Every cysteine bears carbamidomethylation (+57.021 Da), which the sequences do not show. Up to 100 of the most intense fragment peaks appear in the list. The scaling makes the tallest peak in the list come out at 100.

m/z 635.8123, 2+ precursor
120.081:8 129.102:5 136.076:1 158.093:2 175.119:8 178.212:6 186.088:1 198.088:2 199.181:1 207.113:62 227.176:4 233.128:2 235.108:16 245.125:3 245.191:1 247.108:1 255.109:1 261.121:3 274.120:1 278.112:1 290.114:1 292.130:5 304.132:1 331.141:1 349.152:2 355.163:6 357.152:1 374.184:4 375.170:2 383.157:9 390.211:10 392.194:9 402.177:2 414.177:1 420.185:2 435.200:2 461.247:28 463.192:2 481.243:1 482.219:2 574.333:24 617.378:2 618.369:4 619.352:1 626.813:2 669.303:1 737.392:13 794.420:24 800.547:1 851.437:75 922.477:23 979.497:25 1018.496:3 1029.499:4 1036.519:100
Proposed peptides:
#1 SFGGAGGYIAGSAR (99%)
Chemical formula: C55H83N17O18
Error: -0.1 ppm
Explained intensity: 85%
Bond coverage: 10 of 13
Protein: serine C-palmitoyltransferase (LOC113497126, A0A7E5VVL0)
Position in protein: 385-398
Organism: Trichoplusia ni
Observed mass: 1269.610 Da
What each peak is: immonium F 120.081; immonium Y 136.076; y1-NH3 158.093; y1 175.119; int GGA 186.088; a2 207.113; b2 235.108; b3-H2O 274.120; int GGY 278.112; b3 292.130; b4-H2O 331.141; b4 349.152; y4 390.211; a5 392.194; b5-H2O 402.177; b5 420.185; y5 461.247; y11-H2O^2+ 481.243; y6 574.333; parent-H2O^2+ 626.813; y7 737.392; y8 794.420; y9 851.437; y10 922.477; y11 979.497; y12 1036.519

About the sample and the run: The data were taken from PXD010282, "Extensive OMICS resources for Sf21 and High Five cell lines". Organisms in this study: Spodoptera frugiperda and Trichoplusia ni. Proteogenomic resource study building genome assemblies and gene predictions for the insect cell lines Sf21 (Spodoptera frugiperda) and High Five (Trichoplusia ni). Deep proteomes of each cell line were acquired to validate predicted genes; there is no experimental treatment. The sample: strain: High Five; material: cells; extract: tryptic peptides, high pH reversed-phase prefractionated; method: MaxQuant Andromeda peak list, HCD FTMS. Protein cleavage by trypsin. These are deconvoluted peaks, so an ion of higher charge, the precursor included, can appear at its 1+ m/z.